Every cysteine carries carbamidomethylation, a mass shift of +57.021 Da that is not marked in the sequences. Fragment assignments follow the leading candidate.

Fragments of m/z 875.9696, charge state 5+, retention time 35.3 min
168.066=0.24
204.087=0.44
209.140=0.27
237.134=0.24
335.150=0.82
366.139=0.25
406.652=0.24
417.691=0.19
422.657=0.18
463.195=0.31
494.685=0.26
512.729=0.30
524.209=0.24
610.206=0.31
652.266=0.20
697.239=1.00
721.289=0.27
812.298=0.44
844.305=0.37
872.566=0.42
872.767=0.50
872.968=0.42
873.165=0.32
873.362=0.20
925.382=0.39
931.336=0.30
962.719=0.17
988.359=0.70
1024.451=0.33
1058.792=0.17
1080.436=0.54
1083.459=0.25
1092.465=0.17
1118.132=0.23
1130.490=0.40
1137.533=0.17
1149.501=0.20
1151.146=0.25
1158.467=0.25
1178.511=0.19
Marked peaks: 335.15 (y2 +CR); 610.21 (y4 +CD); 697.24 (y5 +S); 844.31 (y6 +F); 422.66 (y6++); 931.34 (y7 +S); 988.36 (y8 +G); 494.69 (y8++); 1158.47 (y10 +GI); 1080.44 (y28+++); 1118.13 (y29+++ +L); 1151.15 (y30+++ +V); 237.13 (b2 +HV); 524.21 (b5 +DGD); 652.27 (b6 +Q); 812.30 (b7 +C); 406.65 (b7++); 925.38 (b8 +L); 463.20 (b8++); 1024.45 (b9 +V); 512.73 (b9++); 1137.53 (b10 +L); 1092.47 (b29+++); 209.14 (a2); 872.57 (parent-NH3^5); 872.77 (parent-NH3^5 13C); 872.97 (parent-NH3^5 13C2); 873.17 (parent-NH3^5 13C3)
Call: HVDGDQCLVLP[Oxidation]LEHPCASLCCGHGTCIDGIGSFSCDCR (prob. 15%) or HVDGDQCLVLPLEHP[Oxidation]CASLCCGHGTCIDGIGSFSCDCR (prob. 15%)
The fragments leave the site open.

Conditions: Tissue samples come in paired C and N pieces from nine donors (G2–G10), possibly cancer and adjacent normal tissue. Plasma and RB samples were processed in triplicate with additional pretreatment variants (SMSC, RPR). Experimental condition: material: plasma. Cleaved with trypsin. Fragmentation = HCD.